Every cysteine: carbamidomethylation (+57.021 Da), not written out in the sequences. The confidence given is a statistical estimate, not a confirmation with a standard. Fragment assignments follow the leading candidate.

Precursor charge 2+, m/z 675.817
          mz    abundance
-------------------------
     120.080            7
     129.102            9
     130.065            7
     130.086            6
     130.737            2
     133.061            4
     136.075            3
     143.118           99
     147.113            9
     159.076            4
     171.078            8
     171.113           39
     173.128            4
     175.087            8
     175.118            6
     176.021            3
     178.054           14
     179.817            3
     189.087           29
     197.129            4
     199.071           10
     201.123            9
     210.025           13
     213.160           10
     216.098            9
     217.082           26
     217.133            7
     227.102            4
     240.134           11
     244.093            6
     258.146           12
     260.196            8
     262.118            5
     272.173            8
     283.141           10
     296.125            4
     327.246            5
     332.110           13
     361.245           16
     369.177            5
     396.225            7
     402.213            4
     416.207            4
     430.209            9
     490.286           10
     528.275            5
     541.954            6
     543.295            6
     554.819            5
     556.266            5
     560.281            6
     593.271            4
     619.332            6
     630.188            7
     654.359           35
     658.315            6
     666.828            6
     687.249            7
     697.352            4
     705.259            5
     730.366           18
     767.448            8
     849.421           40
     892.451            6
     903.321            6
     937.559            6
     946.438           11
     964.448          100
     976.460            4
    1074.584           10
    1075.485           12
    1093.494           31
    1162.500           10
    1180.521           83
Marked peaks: 147.113 = y1 | 260.196 = y2 | 361.245 = y3 | 490.286 = y4 | 619.332 = y5 | 849.421 = y7 | 964.448 = y8 | 1093.494 = y9 | 1180.521 = y10 | 171.113 = b2 | 258.146 = b3 | 129.102 = y1-H2O | 130.086 = y1-NH3 | 730.366 = y6-H2O | 416.207 = y7-H2O++ | 946.438 = y8-H2O | 1075.485 = y9-H2O | 1162.500 = y10-H2O | 240.134 = b3-H2O | 369.177 = b4-H2O | 143.118 = a2 | 173.128 = int(LS-CO) | 189.087 = int(SE-CO) | 199.071 = int(SE-H2O) | 201.123 = int(LS) | 217.082 = int(SE) | 332.110 = int(SED)
Peptide: GLSEDTT(fo)EETLK [tentative, 50%]; else GLSEDT(fo)TEETLK [speculative, 35%]
Protein: Nucleolin (Ncl, P09405)

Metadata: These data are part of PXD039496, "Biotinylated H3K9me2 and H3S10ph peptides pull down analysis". Sample source (organism): Mus musculus. Conditions of this sample: strain: EGFP-SSC cell line; material: spermatogonial stem cell lysate; treatment: H3K9me2 peptide bait; time: 48 h differentiation co-culture; extract: biotin-streptavidin peptide pull-down, on-bead digest. Proteins were cut into peptides with trypsin. Spectra from Orbitrap Fusion Lumos. Fragment m/z values are singly charged equivalents where a charge could be assigned, and as recorded otherwise.